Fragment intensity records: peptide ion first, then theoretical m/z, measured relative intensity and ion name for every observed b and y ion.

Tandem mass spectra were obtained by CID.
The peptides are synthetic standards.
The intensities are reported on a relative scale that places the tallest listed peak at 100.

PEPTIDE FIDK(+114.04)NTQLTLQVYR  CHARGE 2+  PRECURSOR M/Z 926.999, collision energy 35
338.182:25 "y2"
376.187:2 "b3"
437.251:37 "y3"
481.241:3 "b7^2"
565.309:69 "y4"
618.325:15 "b4"
678.393:52 "y5"
732.367:15 "b5"
739.410:37 "y11^2"
779.441:100 "y6"
796.923:35 "y12^2"
833.415:13 "b6"
853.465:4 "y13^2"
892.525:61 "y7"
961.474:15 "b7"
1020.584:38 "y8"
1074.558:30 "b8"
1121.631:40 "y9"
1175.605:17 "b9"
1235.674:44 "y10"
1288.690:25 "b10"
1416.748:15 "b11"
1477.812:2 "y11"
1515.817:18 "b12"
1592.839:4 "y12"
1678.880:10 "b13"

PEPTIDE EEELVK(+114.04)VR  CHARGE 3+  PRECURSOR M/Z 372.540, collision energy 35
175.119:5 "y1"
259.092:100 "b2"
274.187:19 "y2"
308.200:49 "y4^2"
364.742:7 "y5^2"
429.264:3 "y6^2"
501.219:4 "b4"
516.325:4 "y3"
600.288:1 "b5"

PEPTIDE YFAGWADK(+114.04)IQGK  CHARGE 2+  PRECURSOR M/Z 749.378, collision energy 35
311.139:20 "b2"
332.193:15 "y3"
382.176:10 "b3"
401.725:1 "y6^2"
437.243:2 "y7^2"
439.198:6 "b4"
445.277:15 "y4"
530.283:7 "y8^2"
558.793:17 "y9^2"
594.312:71 "y10^2"
625.277:23 "b5"
647.814:2 "b10^2"
667.846:12 "y11^2"
676.325:5 "b11^2"
687.415:38 "y5"
696.314:21 "b6"
802.442:50 "y6"
811.341:10 "b7"
873.479:100 "y7"
1053.479:10 "b8"
1059.558:24 "y8"
1116.580:43 "y9"
1166.563:24 "b9"
1187.617:34 "y10"
1294.621:24 "b10"
1334.685:1 "y11"
1351.643:4 "b11"

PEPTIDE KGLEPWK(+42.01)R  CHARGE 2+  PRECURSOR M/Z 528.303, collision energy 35
175.119:3 "y1"
186.124:1 "b2"
299.208:4 "b3"
314.682:3 "y4^2"
345.224:2 "y2"
428.250:18 "b4"
628.357:100 "y4"
711.382:2 "b6"
757.399:19 "y5"
870.483:11 "y6"
881.488:6 "b7"
927.505:66 "y7"

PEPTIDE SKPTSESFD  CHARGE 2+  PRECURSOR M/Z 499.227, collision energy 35
216.134:31 "b2"
281.113:10 "y2"
368.145:6 "y3"
414.235:10 "b4"
432.709:12 "b8^2"
455.711:4 "y8^2"
584.220:7 "y5"
630.309:13 "b6"
717.341:14 "b7"
782.320:100 "y7"
864.410:26 "b8"